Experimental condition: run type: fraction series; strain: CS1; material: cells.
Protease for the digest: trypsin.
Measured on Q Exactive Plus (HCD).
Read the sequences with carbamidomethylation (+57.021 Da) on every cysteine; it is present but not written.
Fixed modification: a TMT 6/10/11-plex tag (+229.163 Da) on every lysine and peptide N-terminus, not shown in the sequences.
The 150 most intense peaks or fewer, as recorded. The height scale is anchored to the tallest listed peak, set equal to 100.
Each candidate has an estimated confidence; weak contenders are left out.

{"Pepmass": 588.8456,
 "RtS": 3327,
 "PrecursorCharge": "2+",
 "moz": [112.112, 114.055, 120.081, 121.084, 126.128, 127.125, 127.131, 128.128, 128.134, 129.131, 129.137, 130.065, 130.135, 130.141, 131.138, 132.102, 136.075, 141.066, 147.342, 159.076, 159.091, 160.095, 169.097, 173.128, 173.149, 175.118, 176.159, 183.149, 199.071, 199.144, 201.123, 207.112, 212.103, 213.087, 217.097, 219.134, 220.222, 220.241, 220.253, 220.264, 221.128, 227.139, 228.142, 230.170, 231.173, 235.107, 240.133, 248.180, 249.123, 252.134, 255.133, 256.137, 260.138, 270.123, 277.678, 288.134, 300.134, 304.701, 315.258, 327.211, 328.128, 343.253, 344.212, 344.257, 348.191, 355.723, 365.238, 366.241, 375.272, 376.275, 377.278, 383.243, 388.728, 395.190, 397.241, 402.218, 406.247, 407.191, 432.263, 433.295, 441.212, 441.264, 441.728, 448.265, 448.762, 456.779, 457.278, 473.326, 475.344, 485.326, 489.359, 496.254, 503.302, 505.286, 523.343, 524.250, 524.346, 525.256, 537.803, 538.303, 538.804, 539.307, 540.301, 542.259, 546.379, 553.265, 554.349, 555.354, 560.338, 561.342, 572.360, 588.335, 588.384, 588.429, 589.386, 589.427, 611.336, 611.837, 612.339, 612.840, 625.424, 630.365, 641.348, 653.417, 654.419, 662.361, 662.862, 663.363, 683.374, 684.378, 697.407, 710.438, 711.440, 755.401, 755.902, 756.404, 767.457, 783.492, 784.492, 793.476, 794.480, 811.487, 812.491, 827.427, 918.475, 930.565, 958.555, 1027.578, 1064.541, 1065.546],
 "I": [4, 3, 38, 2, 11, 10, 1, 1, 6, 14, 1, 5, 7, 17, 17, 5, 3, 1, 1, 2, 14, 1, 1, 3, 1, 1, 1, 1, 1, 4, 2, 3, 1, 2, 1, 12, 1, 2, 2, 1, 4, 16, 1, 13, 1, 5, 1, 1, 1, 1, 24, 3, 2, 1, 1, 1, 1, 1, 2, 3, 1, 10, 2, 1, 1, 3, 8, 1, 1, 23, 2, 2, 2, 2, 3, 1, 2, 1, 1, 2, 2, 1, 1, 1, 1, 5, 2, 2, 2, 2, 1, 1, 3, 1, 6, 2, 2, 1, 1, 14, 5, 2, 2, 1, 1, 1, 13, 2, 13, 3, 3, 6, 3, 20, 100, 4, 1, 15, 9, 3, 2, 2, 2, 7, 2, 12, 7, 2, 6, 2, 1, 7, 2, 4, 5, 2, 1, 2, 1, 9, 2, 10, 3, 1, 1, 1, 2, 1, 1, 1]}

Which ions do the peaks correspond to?
120.081 (imm F), 121.084 (imm F isotope), 126.128 (reporter ion), 127.125 (reporter ion), 127.131 (reporter ion), 128.128 (reporter ion), 128.134 (reporter ion), 129.131 (reporter ion), 129.137 (reporter ion), 130.135 (reporter ion), 130.141 (reporter ion), 131.138 (reporter ion), 132.102 (y(1)), 201.123 (y(2)-H2O), 219.134 (y(2)), 230.170 (tag ion), 231.173 (tag ion isotope), 315.258 (a(1)), 343.253 (b(1)), 344.257 (b(1) isotope), 348.191 (y(3)-H2O), 554.349 (b(3)), 555.354 (b(3) isotope), 625.424 (a(4)), 653.417 (b(4)), 654.419 (b(4) isotope), 710.438 (b(5)), 711.440 (b(5) isotope), 783.492 (a(6)), 784.492 (a(6) isotope), 793.476 (b(6)-H2O), 794.480 (b(6)-H2O isotope), 811.487 (b(6)), 812.491 (b(6) isotope), 930.565 (a(7)), 958.555 (b(7)), 1027.578 (b(8)-H2O)

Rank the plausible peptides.
LPNVGTFSL, probability 99%

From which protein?
HU family DNA-binding protein (DQK91_13840, A0A6P1ZEN4), residues 48 to 56.